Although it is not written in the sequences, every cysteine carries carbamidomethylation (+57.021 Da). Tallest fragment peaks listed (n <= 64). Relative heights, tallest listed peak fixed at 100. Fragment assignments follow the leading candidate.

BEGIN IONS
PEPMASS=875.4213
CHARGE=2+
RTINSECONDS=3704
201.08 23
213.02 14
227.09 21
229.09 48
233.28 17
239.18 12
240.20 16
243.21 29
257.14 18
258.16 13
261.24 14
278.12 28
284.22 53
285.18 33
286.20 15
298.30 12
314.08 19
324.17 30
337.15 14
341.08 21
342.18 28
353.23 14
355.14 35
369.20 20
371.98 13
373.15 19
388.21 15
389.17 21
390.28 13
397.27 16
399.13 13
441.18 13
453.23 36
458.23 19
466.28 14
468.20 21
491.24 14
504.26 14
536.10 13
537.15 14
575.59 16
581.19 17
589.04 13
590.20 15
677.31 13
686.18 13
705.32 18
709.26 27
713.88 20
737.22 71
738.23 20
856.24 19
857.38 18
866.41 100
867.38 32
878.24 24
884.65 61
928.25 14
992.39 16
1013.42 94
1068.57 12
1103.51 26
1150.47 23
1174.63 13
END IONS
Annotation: {"y2": 278.12, "y8": 1013.42, "y9": 1150.47, "y11²⁺": 713.88, "b3": 324.17, "b4": 453.23, "b6": 737.22, "b9": 1068.57, "y3-H2O": 388.21, "y3-NH3": 389.17, "a6": 709.26, "b6 M+1": 738.23}
Peptide candidates:
1. [Gln->pyro-Glu]-QVLEFHFPSFEQMK (prob. 0.99)
Molecular formula: C83H116N18O22S; Calculated monoisotopic mass: 1748.8232 Da; Intensity explained: 26%; Cleavages seen: 6 of 13; Protein match: ESX secretion system protein YukB (yukB, C0SPA7); Observed mass: 1748.828 Da; Residues whose order the peaks leave open: Q1-L3, F7-S9, F10-Q12, M13-K14

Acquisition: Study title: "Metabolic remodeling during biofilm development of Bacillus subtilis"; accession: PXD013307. The sample is from Bacillus subtilis subsp. subtilis NCIB 3610 = ATCC 6051 = DSM 10. The sample: strain: NCIB 3610; material: pellicle biofilm cells; time: 32 h. The enzyme used for digestion was trypsin. Tandem mass spectra were obtained by HCD. The fragment scans are low resolution (about ±0.5 m/z).